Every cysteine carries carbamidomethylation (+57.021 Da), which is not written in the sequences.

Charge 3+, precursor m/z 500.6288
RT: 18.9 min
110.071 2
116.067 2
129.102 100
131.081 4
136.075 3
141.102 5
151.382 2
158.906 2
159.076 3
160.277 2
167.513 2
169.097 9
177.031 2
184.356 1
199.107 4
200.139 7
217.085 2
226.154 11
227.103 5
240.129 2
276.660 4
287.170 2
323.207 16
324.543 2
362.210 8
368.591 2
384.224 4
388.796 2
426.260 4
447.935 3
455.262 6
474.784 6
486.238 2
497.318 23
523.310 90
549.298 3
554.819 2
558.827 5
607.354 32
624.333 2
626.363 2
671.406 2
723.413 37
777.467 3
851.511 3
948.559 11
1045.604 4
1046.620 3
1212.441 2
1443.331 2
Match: SAKPAPPKPEPRPK
Match confidence: very high, 98%
Mods: none
Error: +1.7 ppm
Matched intensity: 92%
Backbone bonds with an ion: 9 of 13
Protein: High mobility group nucleosome-binding domain-containing protein 4 (HMGN4, O00479)
Fragment annotation:
m/z 497.318: y4
m/z 626.363: y5
m/z 723.413: y6
m/z 362.210: y6^2
m/z 851.511: y7
m/z 426.260: y7^2
m/z 948.559: y8
m/z 474.784: y8^2
m/z 1045.604: y9
m/z 523.310: y9^2
m/z 558.827: y10^2
m/z 607.354: y11^2
m/z 671.406: y12^2
m/z 447.935: y12^3
m/z 159.076: b2
m/z 287.170: b3
m/z 384.224: b4
m/z 455.262: b5
m/z 276.660: b6^2
m/z 777.467: b8
m/z 129.102: y1-18
m/z 226.154: y2-18
m/z 131.081: a2
m/z 141.102: int. PA-28
m/z 169.097: int. PA
m/z 199.107: int. PE-28
m/z 200.139: int. AK
m/z 227.103: int. PE
m/z 323.207: int. PPK
m/z 549.298: int. PPKPE

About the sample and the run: The sample material stems from Homo sapiens. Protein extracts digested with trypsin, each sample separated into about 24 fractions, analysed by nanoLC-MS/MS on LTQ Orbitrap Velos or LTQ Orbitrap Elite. Note that fragmentation was by HCD.